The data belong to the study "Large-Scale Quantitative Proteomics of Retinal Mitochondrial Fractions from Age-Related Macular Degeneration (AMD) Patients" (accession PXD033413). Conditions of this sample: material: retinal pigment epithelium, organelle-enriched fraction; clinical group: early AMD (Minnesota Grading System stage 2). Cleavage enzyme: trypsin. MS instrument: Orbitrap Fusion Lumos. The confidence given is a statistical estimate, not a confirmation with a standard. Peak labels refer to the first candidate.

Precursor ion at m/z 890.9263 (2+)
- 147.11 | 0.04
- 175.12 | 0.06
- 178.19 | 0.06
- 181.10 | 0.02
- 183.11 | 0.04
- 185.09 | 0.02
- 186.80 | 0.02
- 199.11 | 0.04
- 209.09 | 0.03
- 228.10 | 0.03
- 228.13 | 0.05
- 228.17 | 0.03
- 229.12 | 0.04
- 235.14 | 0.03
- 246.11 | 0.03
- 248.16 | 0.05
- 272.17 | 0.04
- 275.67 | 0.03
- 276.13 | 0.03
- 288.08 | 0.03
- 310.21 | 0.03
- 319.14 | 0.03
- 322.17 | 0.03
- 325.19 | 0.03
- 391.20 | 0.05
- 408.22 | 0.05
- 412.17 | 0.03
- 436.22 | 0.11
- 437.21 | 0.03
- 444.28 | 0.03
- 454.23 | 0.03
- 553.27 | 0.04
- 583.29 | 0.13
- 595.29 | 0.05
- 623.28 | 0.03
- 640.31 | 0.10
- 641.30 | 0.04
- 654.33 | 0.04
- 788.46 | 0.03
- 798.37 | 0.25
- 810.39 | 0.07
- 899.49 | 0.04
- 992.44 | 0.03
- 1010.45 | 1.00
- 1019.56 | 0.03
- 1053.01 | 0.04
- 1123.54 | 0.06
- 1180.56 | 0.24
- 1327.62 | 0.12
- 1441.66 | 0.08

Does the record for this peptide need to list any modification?
Modifications to report: none.

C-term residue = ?
R = arginine.

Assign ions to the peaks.
- y10, 1010.45
- y8, 798.37
- y12, 1180.56
- b5-H2O, 583.29
- y13, 1327.62
- b4-H2O, 436.22
- b6-H2O, 640.31
- y14, 1441.66
- y11, 1123.54
- y1, 175.12
- int(LN), 228.13
- a2, 199.11
- b6-NH3, 641.30
- y5, 553.27
- int(NFG), 319.14
- y10-H2O, 992.44
- b3-H2O, 322.17
- int(GST-H2O), 228.10
- b2-H2O, 209.09
- b4, 454.23
- int(GST), 246.11
- int(PLN), 325.19

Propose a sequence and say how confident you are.
EPLNFGIPDGSTGFSSR
Chance of being right: 0.99

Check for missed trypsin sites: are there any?
No.

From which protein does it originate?
Receptor-binding cancer antigen expressed on SiSo cells (EBAG9, O00559), residues 114 to 130.